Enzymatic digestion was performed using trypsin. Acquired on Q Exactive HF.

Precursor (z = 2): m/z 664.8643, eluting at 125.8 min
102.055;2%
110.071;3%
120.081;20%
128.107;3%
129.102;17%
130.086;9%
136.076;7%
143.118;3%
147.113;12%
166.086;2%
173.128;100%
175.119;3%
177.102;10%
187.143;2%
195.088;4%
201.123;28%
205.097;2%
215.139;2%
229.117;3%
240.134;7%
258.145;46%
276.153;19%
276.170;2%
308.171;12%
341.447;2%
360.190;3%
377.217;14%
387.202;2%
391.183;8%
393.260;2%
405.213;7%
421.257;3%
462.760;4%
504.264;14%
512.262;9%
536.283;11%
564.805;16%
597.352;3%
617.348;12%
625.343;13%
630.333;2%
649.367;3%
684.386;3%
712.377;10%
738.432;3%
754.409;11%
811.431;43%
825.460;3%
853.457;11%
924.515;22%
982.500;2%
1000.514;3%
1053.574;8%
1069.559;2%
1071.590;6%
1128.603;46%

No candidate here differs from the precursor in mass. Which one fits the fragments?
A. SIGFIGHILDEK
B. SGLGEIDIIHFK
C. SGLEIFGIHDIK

The answer is A, SIGFIGHILDEK.

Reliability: 99%
Peak labels: a2 at 173.128, b3 at 258.145, y10 at 1128.603, y7 at 811.431, b2 at 201.123, y8 at 924.515, immonium F at 120.081, y2 at 276.153, y1-H2O at 129.102, y10 2+ at 564.805, y4 at 504.264, a4 at 377.217, internal-IGH at 308.171, y1 at 147.113, y5 at 617.348, y6 at 754.409, b7 at 712.377, internal-GF-CO at 177.102, y1-NH3 at 130.086, y3 at 391.183, b10 at 1053.574, b4 at 405.213, b3-H2O at 240.134, y9 at 1071.590, y8 2+ at 462.760, internal-GH at 195.088, internal-IGHI at 421.257, immonium H at 110.071, b8 at 825.460, a7 at 684.386, internal-LD at 229.117, immonium E at 102.055, internal-GF at 205.097, b4-H2O at 387.202